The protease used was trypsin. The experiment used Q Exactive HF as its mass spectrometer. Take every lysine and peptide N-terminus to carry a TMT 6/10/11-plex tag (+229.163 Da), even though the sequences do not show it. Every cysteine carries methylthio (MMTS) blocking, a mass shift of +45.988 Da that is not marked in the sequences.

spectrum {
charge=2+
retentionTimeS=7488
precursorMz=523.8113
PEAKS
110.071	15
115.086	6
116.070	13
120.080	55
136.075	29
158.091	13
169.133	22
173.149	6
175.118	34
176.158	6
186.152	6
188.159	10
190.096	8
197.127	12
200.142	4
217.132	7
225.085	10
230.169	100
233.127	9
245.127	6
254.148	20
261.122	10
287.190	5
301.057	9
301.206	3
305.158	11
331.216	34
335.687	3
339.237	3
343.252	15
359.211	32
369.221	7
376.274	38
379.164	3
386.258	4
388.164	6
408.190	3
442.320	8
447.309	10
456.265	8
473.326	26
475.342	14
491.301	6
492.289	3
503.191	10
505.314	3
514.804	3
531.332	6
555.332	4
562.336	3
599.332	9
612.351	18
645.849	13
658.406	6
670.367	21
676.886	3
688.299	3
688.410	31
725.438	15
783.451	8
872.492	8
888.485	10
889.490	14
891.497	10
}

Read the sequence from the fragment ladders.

Since the precursor at m/z 523.8113 has charge 2+, its neutral mass is 1045.608 Da.

y-ion series, C-terminus onward, starting at 19.018 (water plus a proton):
y1 175.118: +156.100 = R
y ion 492.289: +317.171 = an open gap
y ion 688.410: +196.121 = a gap that fits P + V (order open)
From the final y ion to the whole peptide (MH+): 358.21 = E with the terminal +229.16

b ladder (N-terminus first), start = proton (1.007):
b1 359.211: +358.204 = E with the terminal +229.16
b2 456.265: +97.054 = P
b3 555.332: +99.067 = V
b4 612.351: +57.019 = G
b5 725.438: +113.087 = L/I
b6 872.492: +147.054 = F
Difference between MH+ less water and the last b ion: 156.11 = R

The matching peptide is EPVGLFR; 1045.612 Da is its calculated mass. The steps do not tell L from I, so the letters chosen there are not shown by the ladders.

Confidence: 98%
Assigned peaks: 175.118: y1; 492.289: y4; 688.410: y6; 359.211: b1; 456.265: b2; 555.332: b3; 612.351: b4; 725.438: b5; 872.492: b6; 158.091: y1-NH3; 305.158: y2-NH3; 331.216: a1; 514.804: prec-H2O++; 254.148: int. PVG; 120.080: imm(F); 230.169: tag ion